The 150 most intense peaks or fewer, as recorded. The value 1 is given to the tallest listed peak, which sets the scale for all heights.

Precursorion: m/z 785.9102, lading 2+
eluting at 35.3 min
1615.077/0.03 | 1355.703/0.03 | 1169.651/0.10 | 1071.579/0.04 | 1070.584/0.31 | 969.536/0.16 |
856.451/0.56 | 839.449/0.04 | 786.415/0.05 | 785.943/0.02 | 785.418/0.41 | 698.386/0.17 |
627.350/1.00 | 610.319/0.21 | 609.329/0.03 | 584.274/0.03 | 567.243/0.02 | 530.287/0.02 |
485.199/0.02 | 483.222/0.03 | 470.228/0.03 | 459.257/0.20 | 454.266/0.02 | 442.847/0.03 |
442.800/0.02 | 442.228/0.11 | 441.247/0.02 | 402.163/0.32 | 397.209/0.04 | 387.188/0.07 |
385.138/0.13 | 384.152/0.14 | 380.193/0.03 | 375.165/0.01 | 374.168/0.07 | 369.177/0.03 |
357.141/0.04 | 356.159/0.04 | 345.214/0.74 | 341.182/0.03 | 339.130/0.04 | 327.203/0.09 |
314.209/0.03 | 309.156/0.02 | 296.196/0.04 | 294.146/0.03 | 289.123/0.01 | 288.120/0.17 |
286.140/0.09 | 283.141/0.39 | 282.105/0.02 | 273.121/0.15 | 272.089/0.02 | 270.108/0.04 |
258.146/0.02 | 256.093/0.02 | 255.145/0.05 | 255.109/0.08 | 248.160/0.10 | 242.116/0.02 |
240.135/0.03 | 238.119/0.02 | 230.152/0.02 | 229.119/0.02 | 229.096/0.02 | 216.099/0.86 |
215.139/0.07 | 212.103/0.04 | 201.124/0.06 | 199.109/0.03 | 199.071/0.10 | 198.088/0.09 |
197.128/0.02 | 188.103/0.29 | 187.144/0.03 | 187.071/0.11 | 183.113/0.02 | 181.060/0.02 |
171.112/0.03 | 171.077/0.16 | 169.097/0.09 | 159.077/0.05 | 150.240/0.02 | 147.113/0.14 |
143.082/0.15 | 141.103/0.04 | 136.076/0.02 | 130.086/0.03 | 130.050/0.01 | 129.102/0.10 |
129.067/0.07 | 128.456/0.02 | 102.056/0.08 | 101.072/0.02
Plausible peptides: {"NTGEVTLASAPANPTK": "near certain"}
Formula: C66H111N19O25; Intensity explained: 83%; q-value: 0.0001; Order taken from the database: N1-T2, A8-S9
Explained peaks: 102.056 immonium E | 129.102 y1-H2O | 130.086 y1-NH3 | 141.103 internal AP-CO | 147.113 y1 | 159.077 internal TG | 169.097 internal AP | 171.112 internal PT-CO | 183.113 internal VT-H2O | 187.071 internal GE | 187.144 internal TL-CO | 188.103 a2 | 197.128 internal TL-H2O | 198.088 b2-H2O | 199.071 b2-NH3 | 199.109 internal PT | 201.124 internal VT | 212.103 internal NP | 215.139 internal TL | 216.099 b2 | 229.119 internal EV | 230.152 y2-H2O | 240.135 internal APA | 248.160 y2 | 255.109 b3-H2O | 256.093 b3-NH3 | 270.108 internal TGE-H2O | 273.121 b3 | 283.141 internal PAN | 286.140 internal GEV | 288.120 internal TGE | 289.123 internal TGE+i | 296.196 internal VTL-H2O | 314.209 internal VTL | 327.203 y3-H2O | 345.214 y3 | 374.168 a4 | 380.193 internal PANP | 384.152 b4-H2O | 385.138 b4-NH3 | 387.188 internal TGEV | 402.163 b4 | 441.247 y4-H2O | 442.228 y4-NH3 | 459.257 y4 | 483.222 b5-H2O | 530.287 y5 | 584.274 b6-H2O | 609.329 y6-H2O | 610.319 y6-NH3 | 627.350 y6 | 698.386 y7 | 856.451 y9 | 969.536 y10 | 1070.584 y11 | 1071.579 y11+i | 1169.651 y12 | 1355.703 y14

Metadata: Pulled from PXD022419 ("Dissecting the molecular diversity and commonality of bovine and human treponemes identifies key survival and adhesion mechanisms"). Recorded for this sample: organism: Treponema sp. T19; material: cell pellet. Digestion enzyme: trypsin. The instrument in this experiment was Q Exactive.